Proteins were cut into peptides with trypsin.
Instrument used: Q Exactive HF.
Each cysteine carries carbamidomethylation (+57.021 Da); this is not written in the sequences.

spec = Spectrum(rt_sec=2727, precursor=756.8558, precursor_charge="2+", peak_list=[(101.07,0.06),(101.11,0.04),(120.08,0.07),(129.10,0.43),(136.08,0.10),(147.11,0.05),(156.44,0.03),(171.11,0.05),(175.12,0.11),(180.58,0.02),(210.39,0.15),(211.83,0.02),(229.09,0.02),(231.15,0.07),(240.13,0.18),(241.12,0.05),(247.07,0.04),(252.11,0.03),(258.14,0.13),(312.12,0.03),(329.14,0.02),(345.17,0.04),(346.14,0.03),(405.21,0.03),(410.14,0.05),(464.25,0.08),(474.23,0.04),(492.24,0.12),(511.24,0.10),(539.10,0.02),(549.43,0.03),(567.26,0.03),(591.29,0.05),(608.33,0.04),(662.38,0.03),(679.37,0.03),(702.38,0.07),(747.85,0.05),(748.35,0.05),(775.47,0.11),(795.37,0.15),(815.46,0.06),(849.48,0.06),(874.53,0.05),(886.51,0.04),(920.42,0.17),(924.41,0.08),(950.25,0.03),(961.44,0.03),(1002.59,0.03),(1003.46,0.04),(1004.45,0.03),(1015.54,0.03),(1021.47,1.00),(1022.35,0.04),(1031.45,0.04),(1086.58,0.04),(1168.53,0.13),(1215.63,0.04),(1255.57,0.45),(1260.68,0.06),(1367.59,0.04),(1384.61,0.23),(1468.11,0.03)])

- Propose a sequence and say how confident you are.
  KESFPEGFTWER
Confidence in the match: 90%

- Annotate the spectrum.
  175.12 y1, 591.29 y4, 795.37 y6, 924.41 y7, 1021.47 y8, 511.24 y8^2+, 1168.53 y9, 1255.57 y10, 1384.61 y11, 258.14 b2, 345.17 b3, 492.24 b4, 1003.46 y8-18, 1004.45 y8-17, 1367.59 y11-17, 240.13 b2-18, 241.12 b2-17, 474.23 b4-18, 101.11 a1, 464.25 a4, 747.85 prec-18^2+, 748.35 prec-17^2+, 120.08 Imm-F

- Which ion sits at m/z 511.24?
  m/z 511.24 = y8^2+; the last 8 residues (PEGFTWER), charge 2+.

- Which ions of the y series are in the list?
  y1, y4, y6, y7, y8, y9, y10 and y11.

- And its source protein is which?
  GFP-like non-fluorescent chromoprotein FP595 (LOC116287602, A0A6P8H3W9, Actinia tenebrosa), residues 81 to 92; the same sequence is also encoded elsewhere (other genes: 1).